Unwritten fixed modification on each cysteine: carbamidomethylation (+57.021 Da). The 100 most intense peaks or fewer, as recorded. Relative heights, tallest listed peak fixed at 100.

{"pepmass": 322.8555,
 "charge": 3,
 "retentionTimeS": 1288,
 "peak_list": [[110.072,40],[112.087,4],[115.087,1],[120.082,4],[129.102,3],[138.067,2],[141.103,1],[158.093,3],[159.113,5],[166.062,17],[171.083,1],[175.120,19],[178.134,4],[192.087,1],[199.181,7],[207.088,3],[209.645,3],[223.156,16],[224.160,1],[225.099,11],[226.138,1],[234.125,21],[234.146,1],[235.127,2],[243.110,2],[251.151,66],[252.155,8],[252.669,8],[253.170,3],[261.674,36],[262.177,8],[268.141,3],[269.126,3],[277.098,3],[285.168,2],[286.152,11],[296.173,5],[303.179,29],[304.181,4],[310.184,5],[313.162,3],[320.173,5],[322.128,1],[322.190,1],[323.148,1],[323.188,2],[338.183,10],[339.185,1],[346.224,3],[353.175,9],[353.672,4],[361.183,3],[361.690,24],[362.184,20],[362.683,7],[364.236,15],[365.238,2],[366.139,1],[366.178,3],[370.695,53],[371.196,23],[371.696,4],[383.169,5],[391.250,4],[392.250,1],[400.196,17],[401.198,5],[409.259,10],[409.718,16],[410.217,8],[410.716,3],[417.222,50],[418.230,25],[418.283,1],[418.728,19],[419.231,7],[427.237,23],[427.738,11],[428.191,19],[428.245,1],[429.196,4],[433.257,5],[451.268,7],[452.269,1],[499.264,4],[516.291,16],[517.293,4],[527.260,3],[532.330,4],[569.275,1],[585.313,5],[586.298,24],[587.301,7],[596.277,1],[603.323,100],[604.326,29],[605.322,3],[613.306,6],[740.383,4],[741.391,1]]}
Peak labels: 175.120 (y1), 303.179 (y2), 417.222 (y3), 516.291 (y4), 603.323 (y5), 740.383 (y6), 370.695 (y6 2+), 427.237 (y7 2+), 364.236 (b3), 451.268 (b4), 226.138 (b4 2+), 158.093 (y1-NH3), 285.168 (y2-H2O), 286.152 (y2-NH3), 400.196 (y3-NH3), 499.264 (y4-NH3), 585.313 (y5-H2O), 586.298 (y5-NH3), 361.690 (y6-H2O 2+), 362.184 (y6-NH3 2+), 346.224 (b3-H2O), 433.257 (b4-H2O), 532.330 (b5-H2O), 199.181 (a2), 207.088 (int HS-H2O), 223.156 (int LH-CO), 225.099 (int HS), 243.110 (int NQ), 251.151 (int LH), 320.173 (int LHS-H2O), 338.183 (int LHS), 110.072 (H immonium), 112.087 (R-NH3 immonium), 224.160 (int LH-CO M+1), 252.155 (int LH M+1), 304.181 (y2 M+1), 339.185 (int LHS M+1), 362.683 (y6-NH3 2+ M+1), 365.238 (b3 M+1), 371.196 (y6 2+ M+1), 371.696 (y6 2+ M+2), 401.198 (y3-NH3 M+1), 427.738 (y7 2+ M+1), 452.269 (b4 M+1), 517.293 (y4 M+1), 587.301 (y5-NH3 M+1), 604.326 (y5 M+1), 741.391 (y6 M+1)
Likeliest peptide: LLHSVNQR (prob. 99%)
Modifications: none
Elemental formula: C41H71N15O12
Calculated monoisotopic mass: 965.5407 Da
Mass error: +4.1 ppm
Cleavages seen: 7 of 7
From protein: Kelch domain-containing protein 2 (KLHDC2, Q9Y2U9)
Location: 390-397
Measured neutral mass: 965.545 Da
Order not fixed by the main ion series: none

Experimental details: The sample was sourced from Homo sapiens. Fragment ions were generated by HCD.